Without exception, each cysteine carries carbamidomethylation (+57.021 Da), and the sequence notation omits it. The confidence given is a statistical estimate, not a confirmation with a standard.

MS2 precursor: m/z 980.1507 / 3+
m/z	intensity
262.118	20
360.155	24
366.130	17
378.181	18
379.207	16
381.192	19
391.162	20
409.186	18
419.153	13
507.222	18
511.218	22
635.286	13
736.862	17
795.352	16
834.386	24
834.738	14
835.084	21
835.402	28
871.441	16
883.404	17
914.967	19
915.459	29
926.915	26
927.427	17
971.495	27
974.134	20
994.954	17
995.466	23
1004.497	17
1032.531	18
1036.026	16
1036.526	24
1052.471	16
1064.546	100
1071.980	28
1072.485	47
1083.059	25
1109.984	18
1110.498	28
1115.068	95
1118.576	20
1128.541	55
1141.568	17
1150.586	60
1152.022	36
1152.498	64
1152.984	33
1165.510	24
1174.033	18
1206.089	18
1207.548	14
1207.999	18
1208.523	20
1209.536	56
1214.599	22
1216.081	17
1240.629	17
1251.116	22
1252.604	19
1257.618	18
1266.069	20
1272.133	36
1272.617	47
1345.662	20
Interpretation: FTFDQATGELSGLVSEKPTSAHAM[Oxidation]IER - 0.90
Molecular formula: C127H200N34O44S | Precursor error: +4.2 ppm | Bonds covered: 12 of 26 | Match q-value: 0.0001
Annotation:
- 378.181: b3-18
- 391.162: int. FDQ
- 511.218: b4
- 736.862: y13^2+
- 871.441: y16^2+
- 914.967: y17^2+
- 971.495: y18^2+
- 974.134: p-18^3+
- 1036.026: y19^2+
- 1036.526: y19^2+ isotope
- 1064.546: y20^2+
- 1083.059: y21-64^2+
- 1110.498: b10
- 1115.068: y21^2+
- 1118.576: y22-64^2+
- 1128.541: y10
- 1141.568: y22-18^2+
- 1150.586: y22^2+
- 1206.089: y23-17^2+
- 1214.599: y23^2+
- 1252.604: b24-18^2+
- 1272.133: y24^2+
- 1345.662: y25^2+

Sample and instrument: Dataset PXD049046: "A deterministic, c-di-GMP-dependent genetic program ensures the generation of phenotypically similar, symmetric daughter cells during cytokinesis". Sample origin: Myxococcus xanthus. The sample: material: cells; treatment: biotin 100 µM and cephalexin 35 µg/ml; time: 4 h; medium: 1% CTT liquid medium; extract: streptavidin enrichment of biotinylated proteins, on-bead tryptic digest. Proteins were cut into peptides with trypsin. Setup: Orbitrap Exploris 480, HCD.